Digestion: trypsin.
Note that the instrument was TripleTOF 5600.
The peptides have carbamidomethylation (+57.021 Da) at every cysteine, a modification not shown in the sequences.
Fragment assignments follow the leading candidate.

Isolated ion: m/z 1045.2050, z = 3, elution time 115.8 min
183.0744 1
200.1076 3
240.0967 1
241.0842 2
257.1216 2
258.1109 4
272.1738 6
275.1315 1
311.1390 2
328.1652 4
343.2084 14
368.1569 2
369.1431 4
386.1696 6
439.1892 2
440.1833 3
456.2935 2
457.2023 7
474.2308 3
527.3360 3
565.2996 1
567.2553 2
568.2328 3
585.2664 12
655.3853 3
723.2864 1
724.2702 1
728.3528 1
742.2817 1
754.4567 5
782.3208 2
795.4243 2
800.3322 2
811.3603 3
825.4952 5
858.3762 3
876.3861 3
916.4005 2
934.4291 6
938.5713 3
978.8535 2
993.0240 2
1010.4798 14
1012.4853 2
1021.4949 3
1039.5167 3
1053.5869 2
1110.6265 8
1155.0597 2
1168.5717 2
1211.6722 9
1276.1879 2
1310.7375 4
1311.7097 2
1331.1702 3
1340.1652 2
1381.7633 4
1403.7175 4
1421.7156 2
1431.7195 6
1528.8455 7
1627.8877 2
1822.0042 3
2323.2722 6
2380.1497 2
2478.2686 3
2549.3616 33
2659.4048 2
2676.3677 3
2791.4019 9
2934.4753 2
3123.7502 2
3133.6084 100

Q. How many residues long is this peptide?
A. Residue count: 29.

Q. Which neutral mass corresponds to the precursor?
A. Using (m/z − 1.00728) × 3, the mass is 3132.593 Da.

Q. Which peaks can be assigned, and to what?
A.
  183.0744 b2-NH3
  257.1216 int. QQ
  272.1738 y2
  311.1390 b3-NH3
  328.1652 b3
  343.2084 y3
  368.1569 int. QQE-H2O
  386.1696 int. QQE
  439.1892 b4-H2O
  440.1833 b4-NH3
  456.2935 y4
  457.2023 b4
  527.3360 y5
  565.2996 int. PEPIQ
  567.2553 b5-H2O
  568.2328 b5-NH3
  585.2664 b5
  655.3853 y6
  754.4567 y7
  811.3603 b7
  825.4952 y8
  938.5713 y9
  993.0240 y19^2+
  1012.4853 b18^2+
  1021.4949 b9
  1039.5167 parent-NH3^3+
  1053.5869 y10
  1110.6265 y11
  1155.0597 b21^2+
  1211.6722 y12
  1310.7375 y13
  1331.1702 b25-NH3^2+
  1381.7633 y14
  1403.7175 y26^2+
  1431.7195 b27^2+
  1528.8455 y15
  1627.8877 y16
  1822.0042 y18
  2323.2722 y22
  2380.1497 b22
  2549.3616 y24
  2659.4048 y25-H2O
  2791.4019 b26
  2934.4753 y27
  3133.6084 parent

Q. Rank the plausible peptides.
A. AQQEQPEPIQYGHVFAVTGDLAVQAIAPR
Reliability: 99%

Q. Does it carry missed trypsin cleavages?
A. No missed sites.

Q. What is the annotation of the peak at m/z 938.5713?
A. It is y9 at m/z 938.5713: the last 9 residues (LAVQAIAPR), charge 1+.

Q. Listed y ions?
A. y2, y3, y4, y5, y6, y7, y8, y9, y10, y11, y12, y13, y14, y15, y16, y18, y19, y22, y24, y26 and y27.